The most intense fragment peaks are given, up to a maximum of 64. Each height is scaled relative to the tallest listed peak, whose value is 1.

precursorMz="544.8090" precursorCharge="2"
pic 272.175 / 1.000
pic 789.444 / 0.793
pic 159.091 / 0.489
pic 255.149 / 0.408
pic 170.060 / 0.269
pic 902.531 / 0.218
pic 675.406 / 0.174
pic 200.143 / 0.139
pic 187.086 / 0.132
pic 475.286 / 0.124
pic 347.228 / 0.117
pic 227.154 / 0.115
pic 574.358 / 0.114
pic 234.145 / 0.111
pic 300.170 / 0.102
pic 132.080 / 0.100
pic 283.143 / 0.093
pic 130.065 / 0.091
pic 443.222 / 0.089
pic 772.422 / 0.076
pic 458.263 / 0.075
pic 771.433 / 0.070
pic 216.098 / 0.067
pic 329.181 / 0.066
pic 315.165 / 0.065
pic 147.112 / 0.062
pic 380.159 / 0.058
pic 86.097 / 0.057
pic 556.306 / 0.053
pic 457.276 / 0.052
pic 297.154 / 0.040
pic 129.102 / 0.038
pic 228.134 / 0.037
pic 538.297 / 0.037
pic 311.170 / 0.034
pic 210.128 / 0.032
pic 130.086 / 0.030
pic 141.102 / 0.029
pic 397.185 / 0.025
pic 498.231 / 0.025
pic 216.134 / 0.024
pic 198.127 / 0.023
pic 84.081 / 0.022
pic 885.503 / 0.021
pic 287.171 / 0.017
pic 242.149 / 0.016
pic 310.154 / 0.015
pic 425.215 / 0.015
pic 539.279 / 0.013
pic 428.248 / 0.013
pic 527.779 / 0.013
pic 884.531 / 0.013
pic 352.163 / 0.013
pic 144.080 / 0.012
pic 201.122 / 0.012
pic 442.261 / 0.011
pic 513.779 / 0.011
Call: WINTVQLSK - very high, 99%
Modifications: none
Chemical formula: C50H81N13O14
Calculated mass: 1087.6026 Da
Precursor error: +0.8 ppm
Share of listed intensity explained: 71%
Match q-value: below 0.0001
Ions assigned:
imm K-NH3: 84.081
imm L/I: 86.097
y1-H2O: 129.102
y1-NH3: 130.086
y1: 147.112
imm W: 159.091
int(TV): 201.122
int(NT): 216.098
y2-H2O: 216.134
int(IN): 228.134
y2: 234.145
int(QL): 242.149
a2: 272.175
int(NTV-H2O): 297.154
b2: 300.170
int(INT-H2O): 311.170
int(NTV): 315.165
int(INT): 329.181
y3: 347.228
b3-NH3: 397.185
int(INTV): 428.248
int(NTVQ): 443.222
y4-H2O: 457.276
y4-NH3: 458.263
y4: 475.286
b4-NH3: 498.231
y5: 574.358
y6: 675.406
y7-H2O: 771.433
y7-NH3: 772.422
y7: 789.444
y8-NH3: 885.503
y8: 902.531

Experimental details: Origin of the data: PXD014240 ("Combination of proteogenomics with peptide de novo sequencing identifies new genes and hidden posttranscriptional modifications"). This one is from Sordaria macrospora. The sample: strain: R19027 (wild type); genotype: wild type; genome: PRJNA391581; material: mycelium; time: 7 days; medium: BMM liquid medium; method: trypsin digestion, pH 8. Cleaved with trypsin.